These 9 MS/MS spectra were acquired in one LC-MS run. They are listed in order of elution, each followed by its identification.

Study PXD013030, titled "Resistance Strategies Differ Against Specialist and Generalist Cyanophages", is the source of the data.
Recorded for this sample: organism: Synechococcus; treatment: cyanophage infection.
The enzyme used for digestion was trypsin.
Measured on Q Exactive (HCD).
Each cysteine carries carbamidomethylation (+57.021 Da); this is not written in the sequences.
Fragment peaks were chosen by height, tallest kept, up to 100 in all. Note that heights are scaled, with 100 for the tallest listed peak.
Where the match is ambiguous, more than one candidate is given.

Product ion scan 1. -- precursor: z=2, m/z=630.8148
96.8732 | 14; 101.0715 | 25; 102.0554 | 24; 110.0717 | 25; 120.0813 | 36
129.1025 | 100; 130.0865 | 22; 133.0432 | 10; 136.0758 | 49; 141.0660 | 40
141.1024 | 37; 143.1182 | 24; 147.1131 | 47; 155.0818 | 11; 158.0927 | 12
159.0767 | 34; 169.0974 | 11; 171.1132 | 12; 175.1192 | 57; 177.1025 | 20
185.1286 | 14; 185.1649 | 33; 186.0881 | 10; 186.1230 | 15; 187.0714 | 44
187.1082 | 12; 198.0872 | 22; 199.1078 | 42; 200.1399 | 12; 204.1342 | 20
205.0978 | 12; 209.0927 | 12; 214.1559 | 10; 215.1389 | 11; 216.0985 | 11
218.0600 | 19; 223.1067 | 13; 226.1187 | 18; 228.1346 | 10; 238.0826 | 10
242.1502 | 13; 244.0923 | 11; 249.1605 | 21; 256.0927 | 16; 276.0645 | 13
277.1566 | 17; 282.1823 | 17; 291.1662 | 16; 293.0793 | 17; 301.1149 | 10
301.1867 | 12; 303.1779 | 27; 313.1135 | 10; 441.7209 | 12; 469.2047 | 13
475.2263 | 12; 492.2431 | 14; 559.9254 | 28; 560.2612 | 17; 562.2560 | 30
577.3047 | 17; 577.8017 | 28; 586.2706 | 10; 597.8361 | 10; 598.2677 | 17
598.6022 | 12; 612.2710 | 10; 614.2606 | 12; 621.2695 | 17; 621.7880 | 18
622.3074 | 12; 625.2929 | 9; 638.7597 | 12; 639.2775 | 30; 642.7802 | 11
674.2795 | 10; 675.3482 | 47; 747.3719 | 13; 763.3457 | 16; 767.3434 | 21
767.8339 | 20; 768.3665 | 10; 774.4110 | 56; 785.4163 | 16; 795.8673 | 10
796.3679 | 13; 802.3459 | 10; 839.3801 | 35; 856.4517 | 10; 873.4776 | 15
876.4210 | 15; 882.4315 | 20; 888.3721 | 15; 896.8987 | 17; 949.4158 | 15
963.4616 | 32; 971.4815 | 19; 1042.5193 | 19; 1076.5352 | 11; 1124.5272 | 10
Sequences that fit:
#1 GGEGSVVLSGDQR (high, 99%)
Annotation: 101.0715: imm. Q; 102.0554: imm. E; 158.0927: y1-NH3; 175.1192: y1; 216.0985: a3; 244.0923: b3; 301.1149: b4; 303.1779: y2; 469.2047: b6-H2O; 475.2263: y4; 562.2560: y5; 675.3482: y6; 774.4110: y7; 856.4517: y8-NH3; 873.4776: y8

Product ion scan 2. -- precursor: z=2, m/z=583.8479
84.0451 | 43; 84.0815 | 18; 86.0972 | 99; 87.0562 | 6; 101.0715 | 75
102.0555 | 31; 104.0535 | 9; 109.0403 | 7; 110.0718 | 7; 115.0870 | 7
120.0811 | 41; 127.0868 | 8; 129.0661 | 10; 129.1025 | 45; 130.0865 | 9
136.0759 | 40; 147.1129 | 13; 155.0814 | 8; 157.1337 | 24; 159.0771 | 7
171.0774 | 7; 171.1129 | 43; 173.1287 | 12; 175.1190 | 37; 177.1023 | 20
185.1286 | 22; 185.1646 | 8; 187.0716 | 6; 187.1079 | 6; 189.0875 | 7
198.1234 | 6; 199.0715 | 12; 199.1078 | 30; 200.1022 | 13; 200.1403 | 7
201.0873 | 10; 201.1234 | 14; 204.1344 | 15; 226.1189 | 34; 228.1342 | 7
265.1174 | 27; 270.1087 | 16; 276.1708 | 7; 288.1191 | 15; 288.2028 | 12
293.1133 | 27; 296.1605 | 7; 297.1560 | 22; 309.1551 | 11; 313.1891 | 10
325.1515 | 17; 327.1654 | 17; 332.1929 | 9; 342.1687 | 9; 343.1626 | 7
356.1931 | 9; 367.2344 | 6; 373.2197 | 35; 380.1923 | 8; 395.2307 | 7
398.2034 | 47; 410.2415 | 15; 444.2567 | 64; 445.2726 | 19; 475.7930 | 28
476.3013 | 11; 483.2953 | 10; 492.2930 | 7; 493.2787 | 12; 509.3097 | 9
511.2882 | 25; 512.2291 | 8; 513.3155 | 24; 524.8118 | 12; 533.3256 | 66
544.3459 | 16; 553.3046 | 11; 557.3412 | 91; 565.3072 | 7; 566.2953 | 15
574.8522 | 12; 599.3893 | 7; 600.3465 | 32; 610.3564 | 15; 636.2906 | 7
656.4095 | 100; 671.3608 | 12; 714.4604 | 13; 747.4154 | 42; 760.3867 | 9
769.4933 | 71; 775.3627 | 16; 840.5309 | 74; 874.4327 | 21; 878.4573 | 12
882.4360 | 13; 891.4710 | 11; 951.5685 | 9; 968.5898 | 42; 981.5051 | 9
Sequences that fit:
#1 TPQALVLAPTR (high, 99%)
Annotation: 84.0451: imm. Q-NH3; 86.0972: imm. L/I; 101.0715: imm. Q; 157.1337: int. AL-CO; 171.1129: a2; 175.1190: y1; 185.1286: int. AL; 198.1234: int. PQ-CO; 199.1078: b2; 200.1022: int. QA; 226.1189: int. PQ; 297.1560: int. PQA; 309.1551: b3-H2O; 313.1891: int. QAL; 327.1654: b3; 356.1931: y3-NH3; 373.2197: y3; 380.1923: b4-H2O; 398.2034: b4; 410.2415: int. PQAL; 444.2567: y4; 475.7930: y9-H2O++; 483.2953: a5; 493.2787: b5-H2O; 509.3097: int. PQALV; 511.2882: b5; 524.8118: y10-NH3++; 533.3256: y10++; 557.3412: y5; 610.3564: b6; 656.4095: y6; 769.4933: y7; 840.5309: y8; 951.5685: y9-NH3; 968.5898: y9

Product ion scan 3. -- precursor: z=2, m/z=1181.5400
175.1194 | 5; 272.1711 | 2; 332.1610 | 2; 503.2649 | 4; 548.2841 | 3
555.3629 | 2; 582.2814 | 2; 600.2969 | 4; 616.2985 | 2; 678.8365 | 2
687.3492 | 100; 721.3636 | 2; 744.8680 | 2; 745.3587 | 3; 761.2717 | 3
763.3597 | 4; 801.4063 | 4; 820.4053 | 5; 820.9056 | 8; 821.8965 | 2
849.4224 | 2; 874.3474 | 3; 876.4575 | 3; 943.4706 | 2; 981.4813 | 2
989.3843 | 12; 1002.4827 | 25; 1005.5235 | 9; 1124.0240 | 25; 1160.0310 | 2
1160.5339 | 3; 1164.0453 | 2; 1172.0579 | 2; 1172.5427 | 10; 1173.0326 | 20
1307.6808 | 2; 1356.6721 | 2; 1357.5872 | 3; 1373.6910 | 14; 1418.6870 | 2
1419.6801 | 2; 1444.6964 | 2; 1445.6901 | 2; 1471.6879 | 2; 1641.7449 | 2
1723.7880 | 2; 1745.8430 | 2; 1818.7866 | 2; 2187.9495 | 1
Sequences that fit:
#1 DGADSWEIDPVGDRQPSNFTR (fairly high, 90%)
Annotation: 175.1194: y1; 678.8365: y12-NH3++; 687.3492: y12++; 721.3636: y6; 744.8680: y13++; 761.2717: b7; 801.4063: y14++; 849.4224: y7; 989.3843: b9; 1002.4827: y17++; 1005.5235: y8; 1124.0240: y20++; 1172.5427: precursor-H2O++; 1173.0326: precursor-NH3++; 1356.6721: y12-NH3; 1373.6910: y12; 1471.6879: y13-NH3; 2187.9495: b20

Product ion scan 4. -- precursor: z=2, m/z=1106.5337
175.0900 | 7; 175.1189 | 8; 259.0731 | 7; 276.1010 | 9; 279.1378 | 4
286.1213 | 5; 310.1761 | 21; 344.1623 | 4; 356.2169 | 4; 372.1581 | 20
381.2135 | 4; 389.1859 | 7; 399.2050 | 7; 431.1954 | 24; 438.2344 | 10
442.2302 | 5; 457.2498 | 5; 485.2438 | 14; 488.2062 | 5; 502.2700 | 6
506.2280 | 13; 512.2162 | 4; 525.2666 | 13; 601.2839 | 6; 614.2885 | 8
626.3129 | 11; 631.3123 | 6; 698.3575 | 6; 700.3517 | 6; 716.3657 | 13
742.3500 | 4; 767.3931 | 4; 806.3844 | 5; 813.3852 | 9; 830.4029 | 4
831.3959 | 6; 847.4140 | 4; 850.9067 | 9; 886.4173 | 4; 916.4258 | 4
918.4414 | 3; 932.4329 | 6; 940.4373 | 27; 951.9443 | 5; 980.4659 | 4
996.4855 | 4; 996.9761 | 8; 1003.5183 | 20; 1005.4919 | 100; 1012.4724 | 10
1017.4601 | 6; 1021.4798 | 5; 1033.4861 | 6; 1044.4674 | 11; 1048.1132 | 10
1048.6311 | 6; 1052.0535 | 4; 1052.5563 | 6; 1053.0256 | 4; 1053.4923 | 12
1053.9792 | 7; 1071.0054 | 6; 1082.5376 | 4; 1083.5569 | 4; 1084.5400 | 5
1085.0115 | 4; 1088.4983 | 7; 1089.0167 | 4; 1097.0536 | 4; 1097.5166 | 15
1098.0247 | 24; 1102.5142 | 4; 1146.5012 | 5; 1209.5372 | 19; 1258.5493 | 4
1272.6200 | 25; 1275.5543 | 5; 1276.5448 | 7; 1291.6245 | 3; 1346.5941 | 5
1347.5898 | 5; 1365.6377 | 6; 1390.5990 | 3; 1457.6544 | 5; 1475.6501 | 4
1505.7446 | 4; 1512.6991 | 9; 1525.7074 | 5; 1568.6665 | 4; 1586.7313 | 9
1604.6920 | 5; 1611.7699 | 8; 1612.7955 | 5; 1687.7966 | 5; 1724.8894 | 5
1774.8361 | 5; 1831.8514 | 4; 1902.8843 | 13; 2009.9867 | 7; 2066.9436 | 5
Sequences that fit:
#1 AMPGMLVFRPGDANETSGAYK (high, 99%)
Annotation: 175.0900: a2; 286.1213: int. MPG; 310.1761: y2; 381.2135: y3; 399.2050: int. PGML; 438.2344: y4; 488.2062: b5; 525.2666: y5; 601.2839: b6; 626.3129: y6; 700.3517: b7; 806.3844: y15++; 847.4140: b8; 916.4258: b18++; 940.4373: y9; 951.9443: b19++; 996.4855: y19-H2O++; 996.9761: y19-NH3++; 1003.5183: b9; 1005.4919: y19++; 1033.4861: b20++; 1071.0054: y20++; 1083.5569: b10-NH3; 1097.5166: precursor-H2O++; 1098.0247: precursor-NH3++; 1209.5372: y12; 1272.6200: b12; 1365.6377: y13; 1512.6991: y14; 1586.7313: b15; 1611.7699: y15; 1687.7966: b16; 1774.8361: b17; 1831.8514: b18; 1902.8843: b19; 2009.9867: y19

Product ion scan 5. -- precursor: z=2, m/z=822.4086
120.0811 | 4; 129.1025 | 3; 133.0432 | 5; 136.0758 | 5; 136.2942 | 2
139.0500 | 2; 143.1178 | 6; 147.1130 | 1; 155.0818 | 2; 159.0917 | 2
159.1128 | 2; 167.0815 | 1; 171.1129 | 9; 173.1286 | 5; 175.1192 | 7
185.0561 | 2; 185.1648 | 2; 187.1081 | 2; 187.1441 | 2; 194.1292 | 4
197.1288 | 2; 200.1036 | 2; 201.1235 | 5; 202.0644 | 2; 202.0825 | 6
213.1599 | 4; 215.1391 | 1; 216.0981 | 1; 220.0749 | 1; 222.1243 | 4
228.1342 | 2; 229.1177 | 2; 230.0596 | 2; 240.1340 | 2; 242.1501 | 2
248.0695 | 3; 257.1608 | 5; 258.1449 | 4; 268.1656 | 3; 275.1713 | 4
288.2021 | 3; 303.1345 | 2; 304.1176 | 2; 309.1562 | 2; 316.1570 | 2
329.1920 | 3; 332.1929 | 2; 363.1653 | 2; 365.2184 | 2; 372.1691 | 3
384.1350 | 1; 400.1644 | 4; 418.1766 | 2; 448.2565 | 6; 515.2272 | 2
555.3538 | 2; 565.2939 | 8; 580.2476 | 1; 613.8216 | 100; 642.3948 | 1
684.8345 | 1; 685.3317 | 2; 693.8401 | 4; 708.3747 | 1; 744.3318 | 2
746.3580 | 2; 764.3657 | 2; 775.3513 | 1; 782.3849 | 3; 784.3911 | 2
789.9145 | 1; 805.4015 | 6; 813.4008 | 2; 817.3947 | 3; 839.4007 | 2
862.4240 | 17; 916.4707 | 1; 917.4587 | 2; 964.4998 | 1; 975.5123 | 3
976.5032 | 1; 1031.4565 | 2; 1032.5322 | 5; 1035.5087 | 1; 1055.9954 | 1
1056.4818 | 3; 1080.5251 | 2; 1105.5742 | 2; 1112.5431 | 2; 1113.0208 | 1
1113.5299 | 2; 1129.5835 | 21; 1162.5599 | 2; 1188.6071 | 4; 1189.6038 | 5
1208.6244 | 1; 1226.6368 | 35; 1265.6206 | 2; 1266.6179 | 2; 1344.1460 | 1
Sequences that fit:
#1 GLSCPPGLGPFTMGPR (high, 99%)
Annotation: 120.0811: imm. F; 133.0432: imm. C(cam); 143.1178: a2; 155.0818: int. PG; 171.1129: b2; 173.1286: int. LS-CO; 175.1192: y1; 201.1235: int. LS; 220.0749: int. SC-CO; 228.1342: int. GLG; 230.0596: int. SC-H2O; 240.1340: b3-H2O; 248.0695: int. SC; 258.1449: b3; 268.1656: int. PGL; 329.1920: y3; 365.2184: int. PPGL; 400.1644: b4-H2O; 418.1766: b4; 515.2272: b5; 565.2939: y11++; 613.8216: y12++; 684.8345: y13-H2O++; 685.3317: y13-NH3++; 693.8401: y13++; 764.3657: b8-H2O; 782.3849: b8; 805.4015: y7; 813.4008: precursor-H2O++; 839.4007: b9; 862.4240: y8; 975.5123: y9; 1032.5322: y10; 1112.5431: y11-NH3; 1129.5835: y11; 1208.6244: y12-H2O; 1226.6368: y12

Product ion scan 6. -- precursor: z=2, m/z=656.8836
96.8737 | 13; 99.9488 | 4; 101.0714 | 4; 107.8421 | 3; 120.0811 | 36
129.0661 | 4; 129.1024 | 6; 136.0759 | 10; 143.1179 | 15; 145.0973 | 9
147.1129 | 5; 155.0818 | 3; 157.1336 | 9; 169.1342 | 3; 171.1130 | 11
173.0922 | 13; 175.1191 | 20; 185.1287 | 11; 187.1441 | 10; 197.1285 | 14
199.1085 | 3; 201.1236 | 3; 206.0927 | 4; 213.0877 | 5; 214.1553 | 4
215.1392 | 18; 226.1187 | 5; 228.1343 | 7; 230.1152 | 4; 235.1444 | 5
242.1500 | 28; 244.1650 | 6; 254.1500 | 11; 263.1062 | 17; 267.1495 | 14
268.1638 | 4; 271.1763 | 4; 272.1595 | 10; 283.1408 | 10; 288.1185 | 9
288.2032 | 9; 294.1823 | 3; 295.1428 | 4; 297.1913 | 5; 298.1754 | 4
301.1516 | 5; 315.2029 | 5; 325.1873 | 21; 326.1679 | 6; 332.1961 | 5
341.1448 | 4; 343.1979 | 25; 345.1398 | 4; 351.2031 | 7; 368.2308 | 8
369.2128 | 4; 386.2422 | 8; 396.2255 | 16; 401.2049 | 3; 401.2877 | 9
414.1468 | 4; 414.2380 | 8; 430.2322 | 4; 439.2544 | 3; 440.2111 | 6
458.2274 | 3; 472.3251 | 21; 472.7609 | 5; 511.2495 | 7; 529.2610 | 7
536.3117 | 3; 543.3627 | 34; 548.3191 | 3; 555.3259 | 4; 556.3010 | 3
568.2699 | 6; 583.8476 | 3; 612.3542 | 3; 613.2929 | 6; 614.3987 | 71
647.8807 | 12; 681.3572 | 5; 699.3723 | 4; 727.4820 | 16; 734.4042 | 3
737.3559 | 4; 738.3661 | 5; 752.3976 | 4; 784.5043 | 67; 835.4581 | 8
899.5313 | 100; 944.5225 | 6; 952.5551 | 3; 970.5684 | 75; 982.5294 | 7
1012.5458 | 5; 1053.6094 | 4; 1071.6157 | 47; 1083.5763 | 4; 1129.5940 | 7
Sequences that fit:
#1 AGLTADGLAAALLR (high, 99%)
Annotation: 101.0714: a2; 129.0661: b2; 143.1179: int. GL-CO; 145.0973: int. TA-CO; 155.0818: int. TA-H2O; 171.1130: int. GL; 173.0922: int. TA; 175.1191: y1; 187.1441: int. LT-CO; 197.1285: int. LT-H2O; 214.1553: a3; 215.1392: int. LT; 242.1500: b3; 254.1500: int. GLT-H2O; 271.1763: y2-NH3; 272.1595: int. GLT; 288.1185: int. TAD; 288.2032: y2; 315.2029: a4; 325.1873: b4-H2O; 343.1979: b4; 345.1398: int. TADG; 386.2422: a5; 396.2255: b5-H2O; 401.2049: int. LTAD; 401.2877: y3; 414.2380: b5; 472.3251: y4; 511.2495: b6-H2O; 529.2610: b6; 536.3117: y11++; 543.3627: y5; 568.2699: b7-H2O; 583.8476: y12-H2O++; 612.3542: y13-H2O++; 614.3987: y6; 647.8807: precursor-H2O++; 681.3572: b8-H2O; 699.3723: b8; 727.4820: y7; 752.3976: b9-H2O; 784.5043: y8; 899.5313: y9; 952.5551: y10-H2O; 970.5684: y10; 1053.6094: y11-H2O; 1071.6157: y11
Likely also present: IAFFTETFLPK/2 at m/z 657.36, with 147.1129: y1; 185.1287: b2; 244.1650: y2; 332.1961: b3; 734.4042: y6; 835.4581: y7; 982.5294: y8; 1129.5940: y9

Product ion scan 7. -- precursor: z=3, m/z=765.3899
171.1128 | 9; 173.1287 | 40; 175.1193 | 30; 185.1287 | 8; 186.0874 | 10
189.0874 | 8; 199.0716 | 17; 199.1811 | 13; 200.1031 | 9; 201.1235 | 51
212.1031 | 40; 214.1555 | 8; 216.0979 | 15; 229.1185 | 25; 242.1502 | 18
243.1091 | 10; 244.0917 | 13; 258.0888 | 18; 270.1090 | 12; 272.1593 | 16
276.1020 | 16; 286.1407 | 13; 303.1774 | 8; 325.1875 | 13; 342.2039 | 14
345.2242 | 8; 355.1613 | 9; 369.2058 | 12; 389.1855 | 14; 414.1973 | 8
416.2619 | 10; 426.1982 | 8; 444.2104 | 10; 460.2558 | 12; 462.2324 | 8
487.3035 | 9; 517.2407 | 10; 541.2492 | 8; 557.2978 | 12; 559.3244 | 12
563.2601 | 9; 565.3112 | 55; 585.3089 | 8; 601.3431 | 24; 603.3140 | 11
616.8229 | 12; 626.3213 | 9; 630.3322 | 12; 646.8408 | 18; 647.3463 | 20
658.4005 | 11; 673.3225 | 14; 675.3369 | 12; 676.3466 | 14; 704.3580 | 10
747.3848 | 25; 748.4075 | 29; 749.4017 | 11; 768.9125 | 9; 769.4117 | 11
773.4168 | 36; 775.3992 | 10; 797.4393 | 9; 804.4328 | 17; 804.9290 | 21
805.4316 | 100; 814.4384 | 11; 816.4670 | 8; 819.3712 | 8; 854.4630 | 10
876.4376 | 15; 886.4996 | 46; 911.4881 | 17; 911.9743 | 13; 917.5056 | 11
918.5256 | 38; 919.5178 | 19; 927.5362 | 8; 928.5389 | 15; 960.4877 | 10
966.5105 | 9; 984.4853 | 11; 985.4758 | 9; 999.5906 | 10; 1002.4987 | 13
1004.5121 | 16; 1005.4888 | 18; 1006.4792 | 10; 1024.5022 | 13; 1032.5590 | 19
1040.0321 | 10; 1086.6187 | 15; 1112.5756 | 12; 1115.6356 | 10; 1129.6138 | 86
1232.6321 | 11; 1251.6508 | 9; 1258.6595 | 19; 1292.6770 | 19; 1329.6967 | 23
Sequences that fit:
#1 GSMIQIGDTVYPNLGFNALQR (high, 99%)
Annotation: 175.1193: y1; 258.0888: b3-H2O; 276.1020: b3; 286.1407: int. IGD; 303.1774: y2; 325.1875: int. PNL; 389.1855: b4; 414.1973: int. QIGD; 416.2619: y3; 487.3035: y4; 517.2407: b5; 565.3112: y10++; 601.3431: y5; 630.3322: b6; 646.8408: y11++; 647.3463: y11++ 13C; 748.4075: y6; 805.4316: y7; 918.5256: y8; 984.4853: b10-H2O; 985.4758: b10-NH3; 1002.4987: b10; 1032.5590: y9; 1112.5756: y10-NH3; 1129.6138: y10; 1292.6770: y11

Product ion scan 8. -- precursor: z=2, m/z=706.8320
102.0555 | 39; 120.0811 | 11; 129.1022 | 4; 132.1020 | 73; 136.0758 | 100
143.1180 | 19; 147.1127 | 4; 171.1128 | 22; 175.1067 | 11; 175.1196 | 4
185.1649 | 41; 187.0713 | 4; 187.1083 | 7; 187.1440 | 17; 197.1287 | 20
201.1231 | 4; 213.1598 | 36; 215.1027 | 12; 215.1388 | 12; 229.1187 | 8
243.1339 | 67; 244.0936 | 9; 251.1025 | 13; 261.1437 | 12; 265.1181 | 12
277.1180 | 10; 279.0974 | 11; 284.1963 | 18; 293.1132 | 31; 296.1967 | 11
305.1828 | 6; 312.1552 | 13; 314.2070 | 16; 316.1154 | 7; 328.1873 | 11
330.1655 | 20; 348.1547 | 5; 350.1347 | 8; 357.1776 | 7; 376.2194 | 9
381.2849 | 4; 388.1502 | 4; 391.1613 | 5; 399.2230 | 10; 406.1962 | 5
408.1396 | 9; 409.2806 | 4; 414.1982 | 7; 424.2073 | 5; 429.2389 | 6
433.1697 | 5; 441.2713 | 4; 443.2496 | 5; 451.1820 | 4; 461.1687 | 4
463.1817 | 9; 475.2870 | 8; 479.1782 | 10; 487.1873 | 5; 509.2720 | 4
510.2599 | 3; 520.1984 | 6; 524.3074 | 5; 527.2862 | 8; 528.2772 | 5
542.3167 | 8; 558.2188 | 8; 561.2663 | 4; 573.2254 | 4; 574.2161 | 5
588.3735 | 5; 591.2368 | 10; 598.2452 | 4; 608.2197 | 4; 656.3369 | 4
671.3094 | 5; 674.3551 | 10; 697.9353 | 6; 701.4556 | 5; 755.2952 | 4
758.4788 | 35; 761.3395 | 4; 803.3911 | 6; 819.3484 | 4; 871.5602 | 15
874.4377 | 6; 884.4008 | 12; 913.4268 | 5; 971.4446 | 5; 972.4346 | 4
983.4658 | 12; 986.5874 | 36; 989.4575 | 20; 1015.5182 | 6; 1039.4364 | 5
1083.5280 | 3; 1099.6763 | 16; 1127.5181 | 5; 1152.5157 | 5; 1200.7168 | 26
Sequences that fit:
#1 GLIDQFEADYEL (high, 99%)
Annotation: 102.0555: imm. E; 120.0811: imm. F; 132.1020: y1; 136.0758: imm. Y; 143.1180: a2; 171.1128: b2; 243.1339: y2-H2O; 261.1437: y2; 284.1963: b3; 316.1154: int. EAD; 348.1547: int. FEA; 350.1347: int. ADY; 357.1776: int. IDQ; 391.1613: int. DQF; 399.2230: b4; 406.1962: y3-H2O; 408.1396: int. DYE; 424.2073: y3; 463.1817: int. FEAD; 479.1782: int. EADY; 509.2720: b5-H2O; 510.2599: b5-NH3; 527.2862: b5; 656.3369: b6-H2O; 674.3551: b6; 803.3911: b7; 874.4377: b8; 971.4446: b9-H2O; 972.4346: b9-NH3; 989.4575: b9; 1152.5157: b10

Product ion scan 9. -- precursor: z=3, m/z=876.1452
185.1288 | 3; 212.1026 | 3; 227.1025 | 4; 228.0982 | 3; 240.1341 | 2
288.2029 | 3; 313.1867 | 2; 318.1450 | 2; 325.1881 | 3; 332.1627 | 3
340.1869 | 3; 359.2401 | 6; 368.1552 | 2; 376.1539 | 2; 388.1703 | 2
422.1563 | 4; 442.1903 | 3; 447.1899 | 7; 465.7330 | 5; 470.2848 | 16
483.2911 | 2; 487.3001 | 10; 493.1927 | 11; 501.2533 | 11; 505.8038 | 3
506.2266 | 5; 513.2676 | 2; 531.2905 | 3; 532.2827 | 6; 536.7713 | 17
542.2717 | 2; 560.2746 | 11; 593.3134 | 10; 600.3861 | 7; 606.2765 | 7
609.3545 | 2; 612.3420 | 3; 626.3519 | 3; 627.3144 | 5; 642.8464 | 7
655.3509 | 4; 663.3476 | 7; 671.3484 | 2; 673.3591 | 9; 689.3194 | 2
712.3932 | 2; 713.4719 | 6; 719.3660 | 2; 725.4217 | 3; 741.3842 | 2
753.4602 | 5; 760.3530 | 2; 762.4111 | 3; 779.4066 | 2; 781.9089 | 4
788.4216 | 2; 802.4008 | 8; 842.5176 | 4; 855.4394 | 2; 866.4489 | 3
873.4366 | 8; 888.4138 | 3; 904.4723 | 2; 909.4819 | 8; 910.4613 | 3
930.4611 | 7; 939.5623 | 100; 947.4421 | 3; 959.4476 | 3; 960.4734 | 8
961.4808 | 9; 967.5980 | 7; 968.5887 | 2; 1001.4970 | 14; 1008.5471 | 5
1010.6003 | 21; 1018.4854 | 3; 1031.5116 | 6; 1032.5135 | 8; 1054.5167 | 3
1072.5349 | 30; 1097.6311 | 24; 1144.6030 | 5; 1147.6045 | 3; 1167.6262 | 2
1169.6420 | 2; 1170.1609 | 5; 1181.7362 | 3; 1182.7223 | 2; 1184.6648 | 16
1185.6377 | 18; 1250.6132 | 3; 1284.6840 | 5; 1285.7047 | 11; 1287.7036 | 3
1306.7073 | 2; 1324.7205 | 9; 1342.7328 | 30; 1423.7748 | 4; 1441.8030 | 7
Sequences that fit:
#1 LAM[+15.9949]DLLEAGAALVGTSSAPELLQALR (high, 99%)
Annotation: 185.1288: b2; 227.1025: int. PE; 288.2029: y2; 313.1867: int. LQA; 332.1627: b3; 340.1869: int. PEL; 359.2401: y3; 376.1539: int. M[+15.9949]DL; 447.1899: b4; 470.2848: y8++; 487.3001: y4; 505.8038: y9++; 532.2827: a5; 560.2746: b5; 600.3861: y5; 655.3509: b6-H2O; 673.3591: b6; 712.3932: y14-H2O++; 713.4719: y6; 802.4008: b7; 842.5176: y7; 873.4366: b8; 930.4611: b9; 939.5623: y8; 1001.4970: b10; 1010.6003: y9; 1054.5167: b11-H2O; 1072.5349: b11; 1097.6311: y10; 1184.6648: y11; 1284.6840: b13; 1285.7047: y12; 1324.7205: y13-H2O; 1342.7328: y13; 1441.8030: y14